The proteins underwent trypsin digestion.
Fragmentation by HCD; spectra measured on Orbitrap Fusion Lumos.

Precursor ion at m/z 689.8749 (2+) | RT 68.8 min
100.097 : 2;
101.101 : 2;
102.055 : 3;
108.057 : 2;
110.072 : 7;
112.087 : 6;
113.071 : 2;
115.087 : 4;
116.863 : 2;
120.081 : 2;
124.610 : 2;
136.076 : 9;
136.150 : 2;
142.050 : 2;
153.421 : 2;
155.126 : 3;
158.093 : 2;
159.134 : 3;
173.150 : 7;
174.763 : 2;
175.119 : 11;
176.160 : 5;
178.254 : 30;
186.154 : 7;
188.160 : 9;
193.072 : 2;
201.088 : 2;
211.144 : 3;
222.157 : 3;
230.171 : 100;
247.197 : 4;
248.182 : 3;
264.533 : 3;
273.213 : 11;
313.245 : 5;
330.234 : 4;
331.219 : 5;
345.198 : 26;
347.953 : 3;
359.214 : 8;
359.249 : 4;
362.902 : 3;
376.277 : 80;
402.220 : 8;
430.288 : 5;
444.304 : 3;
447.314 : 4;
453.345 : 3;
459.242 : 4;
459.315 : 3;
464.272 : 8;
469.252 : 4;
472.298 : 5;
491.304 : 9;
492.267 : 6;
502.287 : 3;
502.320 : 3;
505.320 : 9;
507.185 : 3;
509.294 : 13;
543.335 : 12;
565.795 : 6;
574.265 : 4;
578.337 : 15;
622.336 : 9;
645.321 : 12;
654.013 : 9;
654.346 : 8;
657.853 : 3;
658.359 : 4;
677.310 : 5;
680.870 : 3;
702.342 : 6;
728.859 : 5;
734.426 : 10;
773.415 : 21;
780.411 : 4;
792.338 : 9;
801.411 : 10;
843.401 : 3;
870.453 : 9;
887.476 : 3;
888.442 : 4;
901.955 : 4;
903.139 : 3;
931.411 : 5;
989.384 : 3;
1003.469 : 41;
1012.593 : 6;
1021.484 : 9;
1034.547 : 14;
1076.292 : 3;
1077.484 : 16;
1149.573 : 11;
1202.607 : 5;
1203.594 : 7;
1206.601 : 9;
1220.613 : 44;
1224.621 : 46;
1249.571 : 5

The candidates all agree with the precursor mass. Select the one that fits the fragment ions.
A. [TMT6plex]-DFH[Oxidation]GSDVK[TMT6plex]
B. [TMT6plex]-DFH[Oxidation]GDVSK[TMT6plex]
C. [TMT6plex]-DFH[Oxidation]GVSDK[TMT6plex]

Answer: C, [TMT6plex]-DFH[Oxidation]GVSDK[TMT6plex]. Matches (b and y ions) = 9 for A, 9 for B and 13 for C.

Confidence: probable, 90%
What each peak is:
mz,ion
230.171,cleaved tag
376.277,y1
1003.469,b7
345.198,b1
773.415,a5
578.337,y3
1034.547,y7
645.321,b3
801.411,b5
734.426,y5
491.304,y2
870.453,y6-NH3
464.272,a2
110.072,immonium H
492.267,b2
702.342,b4
359.249,y1-NH3
888.442,b6
887.476,y6
680.870,precursor-H2O²⁺
120.081,immonium F